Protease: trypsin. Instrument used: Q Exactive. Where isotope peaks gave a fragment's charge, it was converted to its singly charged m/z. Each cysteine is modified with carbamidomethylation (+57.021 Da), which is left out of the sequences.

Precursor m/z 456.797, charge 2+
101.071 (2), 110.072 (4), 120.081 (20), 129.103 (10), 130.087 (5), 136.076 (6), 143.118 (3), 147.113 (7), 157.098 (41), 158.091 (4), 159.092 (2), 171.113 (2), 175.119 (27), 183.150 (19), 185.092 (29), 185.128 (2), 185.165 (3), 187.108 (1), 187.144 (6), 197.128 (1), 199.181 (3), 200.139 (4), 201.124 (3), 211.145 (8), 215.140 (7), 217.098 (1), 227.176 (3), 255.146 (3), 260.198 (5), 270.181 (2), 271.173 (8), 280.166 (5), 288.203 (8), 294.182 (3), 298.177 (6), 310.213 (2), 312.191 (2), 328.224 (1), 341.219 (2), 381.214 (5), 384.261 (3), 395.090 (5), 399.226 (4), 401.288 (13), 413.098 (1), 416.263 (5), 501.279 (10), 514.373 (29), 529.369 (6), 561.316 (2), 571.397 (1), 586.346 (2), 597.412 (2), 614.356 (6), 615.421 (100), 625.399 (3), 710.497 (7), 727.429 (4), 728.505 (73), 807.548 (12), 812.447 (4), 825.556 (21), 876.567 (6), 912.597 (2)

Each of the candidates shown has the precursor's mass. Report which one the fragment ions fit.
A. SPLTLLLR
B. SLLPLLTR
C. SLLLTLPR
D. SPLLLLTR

Option A, SPLTLLLR.

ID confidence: 99%
Marked peaks: a_2 at 157.098, y_1-NH3 at 158.091, y_1 at 175.119, internal PL-CO at 183.150, b_2 at 185.092, internal LT-CO at 187.144, internal LT-H2O at 197.128, internal LL-CO at 199.181, internal PL at 211.145, internal LT at 215.140, internal LL at 227.176, a_3 at 270.181, b_3-H2O at 280.166, y_2 at 288.203, internal PLT-H2O at 294.182, b_3 at 298.177, internal LTL-H2O at 310.213, internal PLT at 312.191, internal LTL at 328.224, b_4-H2O at 381.214, y_3-NH3 at 384.261, b_4 at 399.226, y_3 at 401.288, y_4 at 514.373, y_5-H2O at 597.412, y_5 at 615.421, b_6 at 625.399, y_6-H2O at 710.497, y_6 at 728.505, y_7-H2O at 807.548, y_7 at 825.556, precursor at 912.597